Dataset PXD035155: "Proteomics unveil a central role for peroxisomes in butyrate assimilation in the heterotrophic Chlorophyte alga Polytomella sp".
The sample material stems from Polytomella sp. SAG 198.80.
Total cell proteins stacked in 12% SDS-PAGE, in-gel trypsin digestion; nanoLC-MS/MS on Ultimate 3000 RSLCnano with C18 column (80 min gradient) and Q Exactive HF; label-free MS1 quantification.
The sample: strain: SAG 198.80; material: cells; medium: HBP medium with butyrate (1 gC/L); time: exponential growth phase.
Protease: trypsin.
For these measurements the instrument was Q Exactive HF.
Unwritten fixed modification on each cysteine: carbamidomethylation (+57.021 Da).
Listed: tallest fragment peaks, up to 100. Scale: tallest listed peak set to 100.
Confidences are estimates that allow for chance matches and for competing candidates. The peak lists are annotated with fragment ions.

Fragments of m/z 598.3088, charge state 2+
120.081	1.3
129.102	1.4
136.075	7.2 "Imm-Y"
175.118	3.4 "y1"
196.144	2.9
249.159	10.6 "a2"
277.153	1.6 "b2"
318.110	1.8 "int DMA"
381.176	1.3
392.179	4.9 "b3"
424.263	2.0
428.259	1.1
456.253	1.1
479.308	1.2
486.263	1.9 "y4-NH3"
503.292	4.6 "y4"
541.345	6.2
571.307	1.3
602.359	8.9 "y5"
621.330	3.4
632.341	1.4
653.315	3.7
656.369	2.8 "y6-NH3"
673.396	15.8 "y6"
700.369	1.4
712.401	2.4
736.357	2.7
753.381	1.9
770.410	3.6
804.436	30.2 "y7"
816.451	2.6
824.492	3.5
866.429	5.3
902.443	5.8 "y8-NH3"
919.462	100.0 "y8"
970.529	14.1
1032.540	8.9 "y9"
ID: YIDMAVNTLR (confidence 0.99)
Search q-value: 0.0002; Protein: Small ribosomal subunit protein uS10 domain-containing protein (PPAR00522_LOCUS13514, A0A7S0V288); Measured neutral mass: 1194.603 Da